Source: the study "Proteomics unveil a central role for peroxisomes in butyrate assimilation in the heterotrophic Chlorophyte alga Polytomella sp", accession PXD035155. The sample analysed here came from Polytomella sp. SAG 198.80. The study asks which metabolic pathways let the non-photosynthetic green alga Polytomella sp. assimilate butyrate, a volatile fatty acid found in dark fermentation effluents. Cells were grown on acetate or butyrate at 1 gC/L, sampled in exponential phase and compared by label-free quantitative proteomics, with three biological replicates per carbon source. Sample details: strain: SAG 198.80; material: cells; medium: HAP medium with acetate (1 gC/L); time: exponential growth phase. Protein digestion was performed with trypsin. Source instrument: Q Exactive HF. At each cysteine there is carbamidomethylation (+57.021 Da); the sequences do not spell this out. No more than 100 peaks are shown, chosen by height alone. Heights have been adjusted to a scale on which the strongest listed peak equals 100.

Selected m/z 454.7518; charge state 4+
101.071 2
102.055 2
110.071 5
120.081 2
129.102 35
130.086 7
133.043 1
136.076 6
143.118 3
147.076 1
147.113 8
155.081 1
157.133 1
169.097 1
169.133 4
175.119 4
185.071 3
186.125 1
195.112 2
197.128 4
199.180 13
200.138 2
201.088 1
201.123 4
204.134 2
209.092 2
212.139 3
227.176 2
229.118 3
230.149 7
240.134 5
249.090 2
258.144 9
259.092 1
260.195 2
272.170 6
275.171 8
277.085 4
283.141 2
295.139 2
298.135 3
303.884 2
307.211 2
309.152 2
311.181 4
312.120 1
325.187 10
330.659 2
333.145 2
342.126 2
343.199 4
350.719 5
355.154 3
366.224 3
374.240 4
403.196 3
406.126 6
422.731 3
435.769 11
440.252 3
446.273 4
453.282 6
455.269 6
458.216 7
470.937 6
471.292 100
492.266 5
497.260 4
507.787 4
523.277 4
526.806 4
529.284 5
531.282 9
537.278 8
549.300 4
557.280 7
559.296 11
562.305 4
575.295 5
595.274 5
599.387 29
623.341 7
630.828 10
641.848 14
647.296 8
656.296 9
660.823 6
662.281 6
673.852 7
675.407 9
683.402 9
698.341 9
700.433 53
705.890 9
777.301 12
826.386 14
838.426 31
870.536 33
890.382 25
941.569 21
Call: ILDKM(ox)EEAGLTKPVQK
Confidence in the match: 0.99
Elemental formula: C79H138N20O26S | Calculated monoisotopic mass: 1814.9812 Da | Mass error: -1.7 ppm | Matched intensity: 57% | Bonds covered: 11 of 15 | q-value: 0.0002 | Protein match: ABC transporter domain-containing protein (PPAR00522_LOCUS490, A0A7S0UP19) | Protein positions: 337-352 | Neutral mass: 1814.978 Da
Annotated peaks: y1 at 147.113, y2 at 275.171, y3 at 374.240, y4 at 471.292, y5 at 599.387, y6 at 700.433, y6²⁺ at 350.719, y8 at 870.536, y8²⁺ at 435.769, y9 at 941.569, y12²⁺ at 673.852, y13³⁺ at 492.266, b2 at 227.176, y1-H2O at 129.102, y1-NH3 at 130.086, y2-NH3 at 258.144, y4-H2O at 453.282, y6-NH3 at 683.402, y10-H2O²⁺ at 526.806, y12-CH4SO²⁺ at 641.848, a2 at 199.180, PV-CO internal at 169.133, PV internal at 197.128, EA internal at 201.088, LD-CO internal at 201.123, TK-H2O internal at 212.139, LD internal at 229.118, TK internal at 230.149, M(ox)E-CO internal at 249.090, EE internal at 259.092, M(ox)E internal at 277.085, PVQ internal at 325.187, AGLT internal at 343.199, M(ox)EE internal at 406.126, immonium Q at 101.071, immonium E at 102.055